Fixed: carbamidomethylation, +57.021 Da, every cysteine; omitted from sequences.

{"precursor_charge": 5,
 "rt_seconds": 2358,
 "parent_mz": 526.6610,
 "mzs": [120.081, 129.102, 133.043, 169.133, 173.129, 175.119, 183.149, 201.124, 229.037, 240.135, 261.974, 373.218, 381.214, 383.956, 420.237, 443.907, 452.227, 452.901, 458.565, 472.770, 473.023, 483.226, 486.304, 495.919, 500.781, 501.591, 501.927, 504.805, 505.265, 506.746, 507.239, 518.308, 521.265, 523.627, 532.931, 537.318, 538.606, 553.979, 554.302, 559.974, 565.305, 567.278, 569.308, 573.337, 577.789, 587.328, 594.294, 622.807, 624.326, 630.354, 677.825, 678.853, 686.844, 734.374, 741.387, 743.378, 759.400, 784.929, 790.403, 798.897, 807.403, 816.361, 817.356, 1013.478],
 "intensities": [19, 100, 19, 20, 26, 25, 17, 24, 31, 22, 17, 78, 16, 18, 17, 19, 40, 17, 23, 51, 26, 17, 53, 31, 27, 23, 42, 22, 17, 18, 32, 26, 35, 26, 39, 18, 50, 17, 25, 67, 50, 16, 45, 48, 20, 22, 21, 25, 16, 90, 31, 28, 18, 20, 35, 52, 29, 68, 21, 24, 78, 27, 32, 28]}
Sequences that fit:
#1 KEEKEAEEKAALEQPCEGSLTRP (very likely, 90%)
Modified residues: only the fixed ones
Monoisotopic mass: 2628.2701 Da
Intensity explained: 34%
Bonds covered: 8 of 22
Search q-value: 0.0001
Protein match: Complexin-2 (CPLX2, Q6PUV4)
Protein positions: 75-97
Species: Homo sapiens
Observed mass: 2628.269 Da
Peak assignments: 133.04 imm(C(cam)) | 240.14 b(2)-18 | 373.22 y(3) | 452.90 b(12)(3+) | 486.30 y(4) | 495.92 b(13)(3+) | 538.61 b(14)(3+) | 573.34 y(5) | 577.79 b(10)-18(2+) | 630.35 y(6) | 678.85 b(12)(2+) | 734.37 b(13)-18(2+) | 741.39 y(7)-18 | 743.38 b(13)(2+) | 759.40 y(7) | 798.90 b(14)-17(2+) | 807.40 b(14)(2+)

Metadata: Source organism: Homo sapiens. The sample: material: frontal cortex; clinical group: Alzheimer's disease. Proteins were digested with Lys-N. The fragmentation method was HCD, and the measurements were made on Orbitrap Eclipse.